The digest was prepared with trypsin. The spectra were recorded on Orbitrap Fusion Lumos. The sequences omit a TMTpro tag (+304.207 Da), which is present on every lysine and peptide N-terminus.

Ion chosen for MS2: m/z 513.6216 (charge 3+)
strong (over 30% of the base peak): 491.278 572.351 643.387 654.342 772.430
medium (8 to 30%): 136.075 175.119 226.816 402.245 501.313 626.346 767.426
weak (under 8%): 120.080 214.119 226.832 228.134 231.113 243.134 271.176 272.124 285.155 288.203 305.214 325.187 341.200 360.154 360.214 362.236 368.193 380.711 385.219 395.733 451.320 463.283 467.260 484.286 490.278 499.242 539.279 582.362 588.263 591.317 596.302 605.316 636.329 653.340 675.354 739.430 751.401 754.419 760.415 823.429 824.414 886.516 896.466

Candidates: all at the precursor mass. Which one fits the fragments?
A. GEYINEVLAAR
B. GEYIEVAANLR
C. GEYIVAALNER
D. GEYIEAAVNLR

Candidate D, GEYIEAAVNLR. Matched b and y fragment ions: 6 for A, 10 for B, 6 for C and 12 for D.

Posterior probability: 99%
Peaks accounted for:
  136.075 immonium Y
  175.119 y1
  214.119 VN internal
  228.134 NL internal
  243.134 IE internal
  271.176 y2-NH3
  272.124 EAA internal
  285.155 AVN internal
  288.203 y2
  305.214 intact tag
  362.236 b1
  385.219 y3-NH3
  402.245 y3
  463.283 a2
  484.286 y4-NH3
  491.278 b2
  501.313 y4
  572.351 y5
  626.346 a3
  636.329 b3-H2O
  643.387 y6
  654.342 b3
  739.430 a4
  754.419 y7-H2O
  767.426 b4
  772.430 y7
  896.466 b5